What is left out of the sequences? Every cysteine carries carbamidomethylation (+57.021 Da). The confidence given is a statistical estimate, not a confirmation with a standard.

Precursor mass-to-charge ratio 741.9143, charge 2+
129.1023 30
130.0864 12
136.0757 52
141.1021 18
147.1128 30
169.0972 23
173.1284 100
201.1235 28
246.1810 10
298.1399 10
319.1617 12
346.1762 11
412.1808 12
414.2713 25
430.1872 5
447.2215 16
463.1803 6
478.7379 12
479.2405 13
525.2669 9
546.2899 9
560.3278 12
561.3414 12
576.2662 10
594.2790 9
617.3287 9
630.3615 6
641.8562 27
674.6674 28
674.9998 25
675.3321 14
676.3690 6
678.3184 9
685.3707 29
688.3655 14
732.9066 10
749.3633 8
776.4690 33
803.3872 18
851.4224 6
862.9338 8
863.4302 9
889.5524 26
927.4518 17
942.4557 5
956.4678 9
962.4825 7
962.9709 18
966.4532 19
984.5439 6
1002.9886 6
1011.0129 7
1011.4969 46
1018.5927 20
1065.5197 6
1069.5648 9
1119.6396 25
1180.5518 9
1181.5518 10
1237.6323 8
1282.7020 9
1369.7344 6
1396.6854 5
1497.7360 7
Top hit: ISYTEISKFPAVK - almost certain, 99%
Mods: none
Explained intensity: 59%
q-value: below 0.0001
Protein match: Phenylalanine--tRNA ligase beta subunit (pheT, A0A6N2S8Z9)
Taxon: Bacteroides intestinalis
Measured neutral mass: 1481.814 Da
Fragment matches:
147.11: y1
246.18: y2
414.27: y4
561.34: y5
776.47: y7
889.55: y8
1018.59: y9
1119.64: y10
560.33: y10++
1282.70: y11
641.86: y11++
1369.73: y12
685.37: y12++
201.12: b2
594.28: b5
1069.56: b9
1237.63: b11
129.10: y1-H2O
130.09: y1-NH3
676.37: y12-H2O++
346.18: b3-H2O
447.22: b4-H2O
576.27: b5-H2O
173.13: a2
732.91: precursor-H2O++
141.10: internal-PA-CO
169.10: internal-PA
136.08: immonium Y
Further peaks fit a co-eluting peptide: SIPAENITSKDVYDAAVQGDK [z=3] - y3 319.16, y5 546.29, y6 617.33, y7 688.37, y8 803.39, y9 966.45, y10 1065.52, y11 1180.55

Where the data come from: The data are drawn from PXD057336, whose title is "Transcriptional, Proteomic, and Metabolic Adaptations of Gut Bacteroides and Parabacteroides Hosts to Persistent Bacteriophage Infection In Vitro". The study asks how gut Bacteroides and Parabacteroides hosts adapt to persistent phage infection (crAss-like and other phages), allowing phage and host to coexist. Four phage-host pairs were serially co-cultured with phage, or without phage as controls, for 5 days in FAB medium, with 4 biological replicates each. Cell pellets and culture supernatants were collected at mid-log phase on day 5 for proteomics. Proteolysis: trypsin. Fragmentation by HCD; spectra measured on Orbitrap Exploris 480.